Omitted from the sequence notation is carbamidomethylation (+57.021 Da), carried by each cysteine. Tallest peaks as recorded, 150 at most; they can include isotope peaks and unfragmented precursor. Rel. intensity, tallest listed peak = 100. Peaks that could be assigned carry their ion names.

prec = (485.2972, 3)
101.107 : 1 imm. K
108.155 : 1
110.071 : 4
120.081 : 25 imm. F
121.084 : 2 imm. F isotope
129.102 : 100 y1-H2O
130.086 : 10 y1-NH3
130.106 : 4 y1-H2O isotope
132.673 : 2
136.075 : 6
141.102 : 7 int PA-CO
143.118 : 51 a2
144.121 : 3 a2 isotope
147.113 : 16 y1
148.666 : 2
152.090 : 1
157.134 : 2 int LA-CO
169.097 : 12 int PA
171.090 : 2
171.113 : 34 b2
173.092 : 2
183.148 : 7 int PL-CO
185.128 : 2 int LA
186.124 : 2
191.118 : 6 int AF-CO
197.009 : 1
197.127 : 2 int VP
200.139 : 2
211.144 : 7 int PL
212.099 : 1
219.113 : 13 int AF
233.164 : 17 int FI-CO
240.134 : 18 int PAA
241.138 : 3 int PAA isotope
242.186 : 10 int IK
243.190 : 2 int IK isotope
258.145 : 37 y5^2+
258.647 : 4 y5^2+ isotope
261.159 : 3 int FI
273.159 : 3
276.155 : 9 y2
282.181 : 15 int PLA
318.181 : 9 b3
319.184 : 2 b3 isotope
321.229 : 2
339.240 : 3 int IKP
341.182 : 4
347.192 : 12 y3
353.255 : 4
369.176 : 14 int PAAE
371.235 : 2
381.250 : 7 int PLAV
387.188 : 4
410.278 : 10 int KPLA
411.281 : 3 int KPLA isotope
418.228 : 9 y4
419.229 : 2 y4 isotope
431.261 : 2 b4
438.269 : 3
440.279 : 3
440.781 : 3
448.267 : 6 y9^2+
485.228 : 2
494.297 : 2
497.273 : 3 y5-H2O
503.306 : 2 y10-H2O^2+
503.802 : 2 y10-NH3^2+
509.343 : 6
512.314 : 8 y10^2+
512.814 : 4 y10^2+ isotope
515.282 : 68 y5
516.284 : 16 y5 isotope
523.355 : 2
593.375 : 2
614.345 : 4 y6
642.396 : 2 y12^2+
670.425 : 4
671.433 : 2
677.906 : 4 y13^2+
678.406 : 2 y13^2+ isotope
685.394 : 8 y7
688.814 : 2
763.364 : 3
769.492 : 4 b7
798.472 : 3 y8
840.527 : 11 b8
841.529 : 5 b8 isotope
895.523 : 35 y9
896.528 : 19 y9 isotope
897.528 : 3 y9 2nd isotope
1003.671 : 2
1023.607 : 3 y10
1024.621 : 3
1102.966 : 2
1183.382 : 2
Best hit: VAFIKPLAVPAAEK (confident, 99%)
Molecular formula: C70H116N16O17
Calculated monoisotopic mass: 1452.8704 Da
Precursor error: -0.5 ppm
Bond coverage: 13 of 13
Neutral mass: 1452.870 Da
Specificity: one end was not made by the enzyme
Stretches of unproven order: none

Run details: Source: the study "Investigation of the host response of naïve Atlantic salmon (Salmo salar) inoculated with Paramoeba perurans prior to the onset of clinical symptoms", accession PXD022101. Source organism: Salmo salar. The protease here was trypsin. Instrument used: Q Exactive. Fragmentation used: HCD.